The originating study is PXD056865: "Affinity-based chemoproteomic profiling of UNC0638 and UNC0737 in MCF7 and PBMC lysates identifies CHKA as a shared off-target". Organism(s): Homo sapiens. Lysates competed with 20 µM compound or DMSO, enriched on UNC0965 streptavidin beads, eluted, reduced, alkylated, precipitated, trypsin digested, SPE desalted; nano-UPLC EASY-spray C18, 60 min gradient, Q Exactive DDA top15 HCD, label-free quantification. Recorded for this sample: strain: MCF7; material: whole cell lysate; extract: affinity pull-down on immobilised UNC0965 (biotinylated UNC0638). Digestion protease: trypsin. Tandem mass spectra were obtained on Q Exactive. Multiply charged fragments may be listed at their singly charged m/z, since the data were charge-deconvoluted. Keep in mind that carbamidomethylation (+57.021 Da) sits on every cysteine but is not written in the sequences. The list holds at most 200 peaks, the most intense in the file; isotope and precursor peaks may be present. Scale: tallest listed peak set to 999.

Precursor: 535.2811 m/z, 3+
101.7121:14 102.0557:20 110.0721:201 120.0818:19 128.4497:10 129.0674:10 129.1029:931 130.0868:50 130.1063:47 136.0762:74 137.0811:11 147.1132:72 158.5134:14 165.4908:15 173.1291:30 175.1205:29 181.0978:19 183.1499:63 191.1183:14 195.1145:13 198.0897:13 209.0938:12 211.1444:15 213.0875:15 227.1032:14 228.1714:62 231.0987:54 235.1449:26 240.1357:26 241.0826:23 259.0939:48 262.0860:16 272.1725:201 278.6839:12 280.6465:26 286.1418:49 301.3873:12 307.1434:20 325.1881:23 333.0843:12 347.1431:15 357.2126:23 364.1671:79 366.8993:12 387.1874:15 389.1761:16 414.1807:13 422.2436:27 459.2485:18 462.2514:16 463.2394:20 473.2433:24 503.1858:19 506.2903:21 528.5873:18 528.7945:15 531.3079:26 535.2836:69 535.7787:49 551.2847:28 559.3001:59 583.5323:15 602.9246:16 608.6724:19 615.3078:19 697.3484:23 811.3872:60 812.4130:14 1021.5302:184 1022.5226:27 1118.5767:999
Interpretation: VKEEPPINHPVGCK (prob. 0.99)
PTMs: only the fixed ones | Chemical formula: C70H114N20O21S | Precursor mass error: +1.7 ppm | Explained intensity: 76% | Backbone bonds with an ion: 11 of 13 | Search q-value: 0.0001 | Protein: Box C/D snoRNA protein 1 (ZNHIT6, Q9NWK9) | Position in protein: 199-212 | Organism: Homo sapiens | Neutral mass: 1602.821 Da
Peak identities: 102.0557 immonium E, 110.0721 immonium H, 129.1029 y1-H2O, 130.0868 y1-NH3, 130.1063 y1-H2O M+1, 147.1132 y1, 195.1145 internal PP, 209.0938 internal EP-H2O, 211.1444 b2-NH3, 227.1032 internal EP, 228.1714 b2, 231.0987 internal EE-CO, 241.0826 internal EE-H2O, 259.0939 internal EE, 280.6465 y5++, 307.1434 y2, 325.1881 internal PIN, 347.1431 y3-NH3, 357.2126 b3, 364.1671 y3, 387.1874 internal KEE, 414.1807 internal PVGC, 422.2436 internal PPIN, 463.2394 y4, 535.2836 p+++, 551.2847 y10-NH3++, 559.3001 internal PPINH, 615.3078 y11-H2O++, 697.3484 y6, 811.3872 y7, 1021.5302 y9, 1118.5767 y10